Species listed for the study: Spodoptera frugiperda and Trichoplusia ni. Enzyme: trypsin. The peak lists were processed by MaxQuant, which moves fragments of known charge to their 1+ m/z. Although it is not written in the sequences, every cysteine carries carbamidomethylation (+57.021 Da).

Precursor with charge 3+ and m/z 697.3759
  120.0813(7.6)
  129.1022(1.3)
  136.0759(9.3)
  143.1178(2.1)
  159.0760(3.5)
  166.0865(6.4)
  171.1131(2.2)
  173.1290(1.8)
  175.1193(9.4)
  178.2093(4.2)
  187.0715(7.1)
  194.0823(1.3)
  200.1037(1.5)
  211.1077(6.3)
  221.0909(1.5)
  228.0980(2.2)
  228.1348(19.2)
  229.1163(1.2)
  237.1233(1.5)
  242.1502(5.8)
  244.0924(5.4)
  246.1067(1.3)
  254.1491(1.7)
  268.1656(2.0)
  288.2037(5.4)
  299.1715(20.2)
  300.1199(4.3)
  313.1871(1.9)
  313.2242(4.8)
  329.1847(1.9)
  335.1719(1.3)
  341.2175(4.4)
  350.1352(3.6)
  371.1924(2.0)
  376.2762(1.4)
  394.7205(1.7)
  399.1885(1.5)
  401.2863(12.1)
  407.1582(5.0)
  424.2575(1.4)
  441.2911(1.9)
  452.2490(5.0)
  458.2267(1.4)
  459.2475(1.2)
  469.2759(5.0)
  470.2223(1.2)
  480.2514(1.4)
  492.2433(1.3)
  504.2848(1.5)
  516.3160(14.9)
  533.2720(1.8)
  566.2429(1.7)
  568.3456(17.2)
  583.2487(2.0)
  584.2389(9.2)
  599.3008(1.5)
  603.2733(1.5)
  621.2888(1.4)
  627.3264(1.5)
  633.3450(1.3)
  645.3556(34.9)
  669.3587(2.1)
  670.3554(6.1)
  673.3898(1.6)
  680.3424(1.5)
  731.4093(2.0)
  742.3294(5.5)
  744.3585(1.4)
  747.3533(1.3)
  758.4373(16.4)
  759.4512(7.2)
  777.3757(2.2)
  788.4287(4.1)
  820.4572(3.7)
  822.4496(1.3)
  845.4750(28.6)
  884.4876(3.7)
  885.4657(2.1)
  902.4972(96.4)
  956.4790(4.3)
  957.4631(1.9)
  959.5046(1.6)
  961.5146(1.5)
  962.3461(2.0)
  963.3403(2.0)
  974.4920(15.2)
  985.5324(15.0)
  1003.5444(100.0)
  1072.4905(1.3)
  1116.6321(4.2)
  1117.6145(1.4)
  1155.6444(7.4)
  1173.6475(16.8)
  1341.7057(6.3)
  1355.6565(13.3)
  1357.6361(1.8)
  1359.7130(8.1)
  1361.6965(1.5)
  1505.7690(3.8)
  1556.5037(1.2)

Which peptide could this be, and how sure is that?
VQALGVYGEGLTGSLEDLLR [99%]

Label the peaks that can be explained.
imm(Y) (136.08) | internal LG-CO (143.12) | internal TG (159.08) | internal LG (171.11) | y(1) (175.12) | internal GE (187.07) | internal QA (200.10) | b(2)-NH3 (211.11) | internal YG (221.09) | internal TGS-H2O (228.10) | b(2) (228.13) | internal DL (229.12) | internal ALG (242.15) | internal GEG (244.09) | internal TGS (246.11) | y(2) (288.20) | b(3) (299.17) | internal QAL (313.19) | internal GLTG (329.18) | internal ALGV (341.22) | internal YGE (350.14) | y(3) (401.29) | internal YGEG (407.16) | b(5)-NH3 (452.25) | b(5) (469.28) | y(4) (516.32) | b(6) (568.35) | y(5) (645.36) | b(7) (731.41) | y(6) (758.44) | b(8) (788.43) | y(7) (845.48) | y(8)-H2O (884.49) | y(8)-NH3 (885.47) | y(8) (902.50) | b(10)-H2O (956.48) | b(10)-NH3 (957.46) | b(10) (974.49) | y(9)-H2O (985.53) | y(9) (1003.54) | y(10) (1116.63) | y(11)-H2O (1155.64) | y(11) (1173.65) | y(13)-H2O (1341.71) | y(13) (1359.71)